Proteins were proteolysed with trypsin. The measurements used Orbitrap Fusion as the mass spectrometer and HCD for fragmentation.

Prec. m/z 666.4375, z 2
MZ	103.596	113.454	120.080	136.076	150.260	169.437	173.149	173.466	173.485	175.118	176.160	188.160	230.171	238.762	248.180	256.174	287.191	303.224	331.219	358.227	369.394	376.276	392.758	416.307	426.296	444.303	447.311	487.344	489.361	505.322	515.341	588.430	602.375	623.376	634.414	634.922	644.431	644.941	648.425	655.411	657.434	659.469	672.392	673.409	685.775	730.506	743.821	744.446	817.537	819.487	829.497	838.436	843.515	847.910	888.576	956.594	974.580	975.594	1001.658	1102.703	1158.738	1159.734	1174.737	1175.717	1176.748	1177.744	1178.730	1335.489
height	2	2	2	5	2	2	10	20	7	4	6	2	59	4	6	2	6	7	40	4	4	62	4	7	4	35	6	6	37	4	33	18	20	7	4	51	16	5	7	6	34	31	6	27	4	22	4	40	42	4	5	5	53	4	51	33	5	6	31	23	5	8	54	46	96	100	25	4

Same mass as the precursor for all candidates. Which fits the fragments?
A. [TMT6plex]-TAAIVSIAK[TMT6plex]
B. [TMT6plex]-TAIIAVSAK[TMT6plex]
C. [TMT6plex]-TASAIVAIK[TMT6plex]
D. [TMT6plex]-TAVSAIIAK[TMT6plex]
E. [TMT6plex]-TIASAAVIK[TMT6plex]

Choice E ([TMT6plex]-TIASAAVIK[TMT6plex]). How many b and y ions does each candidate match? 5 for A, 7 for B, 8 for C, 5 for D and 16 for E.

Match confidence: 99%
Peak labels:
376.276  y1
489.361  y2
588.430  y3
659.469  y4
730.506  y5
817.537  y6
888.576  y7
1001.658  y8
331.219  b1
444.303  b2
515.341  b3
602.375  b4
673.409  b5
744.446  b6
843.515  b7
956.594  b8
426.296  b2-H2O
303.224  a1
416.307  a2
487.344  a3
657.434  parent-H2O++
230.171  cleaved tag